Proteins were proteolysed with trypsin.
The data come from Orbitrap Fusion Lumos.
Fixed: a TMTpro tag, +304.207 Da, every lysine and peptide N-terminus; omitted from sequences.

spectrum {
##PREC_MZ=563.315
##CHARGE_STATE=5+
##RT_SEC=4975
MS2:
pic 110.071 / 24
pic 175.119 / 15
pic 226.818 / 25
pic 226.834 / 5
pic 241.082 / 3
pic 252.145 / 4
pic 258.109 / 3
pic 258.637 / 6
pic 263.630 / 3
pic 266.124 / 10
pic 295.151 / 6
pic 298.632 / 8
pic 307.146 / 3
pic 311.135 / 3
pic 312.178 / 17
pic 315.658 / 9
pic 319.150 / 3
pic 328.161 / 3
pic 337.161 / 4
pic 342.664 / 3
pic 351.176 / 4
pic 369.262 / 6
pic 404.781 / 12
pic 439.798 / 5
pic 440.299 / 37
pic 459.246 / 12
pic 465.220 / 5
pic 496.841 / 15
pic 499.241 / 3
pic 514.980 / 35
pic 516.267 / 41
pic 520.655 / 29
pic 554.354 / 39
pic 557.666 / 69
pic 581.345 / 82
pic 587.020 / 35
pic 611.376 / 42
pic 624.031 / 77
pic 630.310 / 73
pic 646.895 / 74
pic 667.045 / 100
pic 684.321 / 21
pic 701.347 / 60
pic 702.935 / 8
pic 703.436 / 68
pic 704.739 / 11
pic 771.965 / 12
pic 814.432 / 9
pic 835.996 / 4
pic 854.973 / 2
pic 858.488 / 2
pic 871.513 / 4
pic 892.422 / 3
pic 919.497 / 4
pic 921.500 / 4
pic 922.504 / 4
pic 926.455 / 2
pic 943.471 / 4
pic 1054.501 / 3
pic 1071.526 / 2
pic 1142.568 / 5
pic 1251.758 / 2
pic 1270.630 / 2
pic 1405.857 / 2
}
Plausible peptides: {"KAAIDNAIHQAQELANGFHR": "secure, 99%"}
PTMs: only the fixed ones
Monoisotopic mass: 2811.5389 Da
Share of listed intensity explained: 87%
Cleavages seen: 19 of 19
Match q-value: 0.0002
Measured neutral mass: 2811.539 Da
Peaks accounted for: 175.119 [y1], 312.178 [y2], 459.246 [y3], 516.267 [y4], 258.637 [y4^2], 630.310 [y5], 315.658 [y5^2], 701.347 [y6], 351.176 [y6^2], 814.432 [y7], 943.471 [y8], 1071.526 [y9], 1142.568 [y10], 1270.630 [y11], 369.262 [b1^2], 404.781 [b2^2], 440.299 [b3^2], 496.841 [b4^2], 554.354 [b5^2], 611.376 [b6^2], 646.895 [b7^2], 1405.857 [b8], 703.436 [b8^2], 771.965 [b9^2], 514.980 [b9^3], 835.996 [b10^2], 557.666 [b10^3], 871.513 [b11^2], 581.345 [b11^3], 624.031 [b12^3], 667.045 [b13^3], 704.739 [b14^3], 295.151 [y2-17], 499.241 [y4-17], 307.146 [y5-17^2], 684.321 [y6-17], 342.664 [y6-17^2], 926.455 [y8-17], 1054.501 [y9-17], 258.109 [internal QE], 266.124 [internal HQ], 328.161 [internal QAQ], 337.161 [internal HQA], 465.220 [internal HQAQ], 110.071 [imm(H)]